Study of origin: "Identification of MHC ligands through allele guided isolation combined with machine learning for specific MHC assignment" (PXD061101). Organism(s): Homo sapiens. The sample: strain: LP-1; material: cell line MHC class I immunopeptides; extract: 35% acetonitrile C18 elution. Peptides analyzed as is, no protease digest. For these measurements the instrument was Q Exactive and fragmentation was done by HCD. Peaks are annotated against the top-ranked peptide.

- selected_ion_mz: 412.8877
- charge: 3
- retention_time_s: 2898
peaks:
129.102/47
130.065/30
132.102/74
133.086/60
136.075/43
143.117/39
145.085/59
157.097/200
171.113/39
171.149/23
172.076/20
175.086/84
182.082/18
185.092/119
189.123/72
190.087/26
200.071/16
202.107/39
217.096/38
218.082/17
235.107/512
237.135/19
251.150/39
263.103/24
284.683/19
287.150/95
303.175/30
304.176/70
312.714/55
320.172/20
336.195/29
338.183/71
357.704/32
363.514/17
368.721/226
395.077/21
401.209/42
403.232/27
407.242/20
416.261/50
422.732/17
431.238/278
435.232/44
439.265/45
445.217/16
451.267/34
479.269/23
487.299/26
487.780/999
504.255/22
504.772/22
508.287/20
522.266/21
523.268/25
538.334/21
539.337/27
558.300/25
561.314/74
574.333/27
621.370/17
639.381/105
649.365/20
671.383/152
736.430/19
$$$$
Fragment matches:
| m/z | ion |
|---|---|
| 487.780 | y8^2+ |
| 235.107 | a2 |
| 671.383 | y6 |
| 132.102 | y1 |
| 561.314 | y9^2+ |
| 304.176 | internal FR |
| 416.261 | y3 |
| 336.195 | y6^2+ |
| 574.333 | y5 |
| 487.299 | y4 |
| 263.103 | b2 |
| 479.269 | y8-NH3^2+ |
Possible peptides:
#1 DFFRPSAQRL, very high
Precursor mass error: +0.1 ppm; Intensity explained: 45%; Bond coverage: 7 of 9; Measured neutral mass: 1235.641 Da
Probable co-eluting peptide: SPTVHLGL (2+, m/z 412.24): b2 185.092, y2 189.123, y4 439.265, b5 522.266, y5 538.334, y6 639.381, y7 736.430